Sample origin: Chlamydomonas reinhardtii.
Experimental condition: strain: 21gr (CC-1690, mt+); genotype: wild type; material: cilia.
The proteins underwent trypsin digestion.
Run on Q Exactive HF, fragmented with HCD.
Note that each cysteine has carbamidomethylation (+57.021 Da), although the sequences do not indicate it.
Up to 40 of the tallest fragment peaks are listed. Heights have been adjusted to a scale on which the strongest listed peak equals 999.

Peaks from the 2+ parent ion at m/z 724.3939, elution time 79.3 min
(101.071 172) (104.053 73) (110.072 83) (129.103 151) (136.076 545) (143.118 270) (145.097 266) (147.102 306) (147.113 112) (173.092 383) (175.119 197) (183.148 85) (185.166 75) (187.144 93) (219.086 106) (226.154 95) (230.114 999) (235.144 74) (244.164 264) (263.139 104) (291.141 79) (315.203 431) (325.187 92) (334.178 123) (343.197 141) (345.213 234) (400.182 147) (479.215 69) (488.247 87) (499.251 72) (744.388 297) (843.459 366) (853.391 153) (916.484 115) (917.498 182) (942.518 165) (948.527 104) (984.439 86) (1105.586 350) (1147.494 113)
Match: TAGIYVVGDQVTPK
Match probability: 0.99
Molecular formula: C65H106N16O21
Calculated monoisotopic mass: 1446.7718 Da
Error: +1.0 ppm
Intensity explained: 71%
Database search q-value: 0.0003
Assignments:
(101.071 172) [Q immonium] (104.053 73) [?] (110.072 83) [?] (129.103 151) [y(1)-H2O+] (136.076 545) [Y immonium] (143.118 270) [?] (145.097 266) [a(2)+] (147.102 306) [?] (147.113 112) [y(1)+] (173.092 383) [b(2)+] (175.119 197) [?] (183.148 85) [?] (185.166 75) [?] (187.144 93) [?] (219.086 106) [?] (226.154 95) [y(2)-H2O+] (230.114 999) [b(3)+] (235.144 74) [internal-YV-CO] (244.164 264) [y(2)+] (263.139 104) [internal-YV] (291.141 79) [?] (315.203 431) [a(4)+] (325.187 92) [b(4)-H2O+] (334.178 123) [internal-GIY] (343.197 141) [b(4)+] (345.213 234) [y(3)+] (400.182 147) [internal-VGDQ] (479.215 69) [?] (488.247 87) [b(5)-H2O+] (499.251 72) [?] (744.388 297) [y(7)+] (843.459 366) [y(8)+] (853.391 153) [?] (916.484 115) [?] (917.498 182) [?] (942.518 165) [y(9)+] (948.527 104) [?] (984.439 86) [?] (1105.586 350) [y(10)+] (1147.494 113) [?]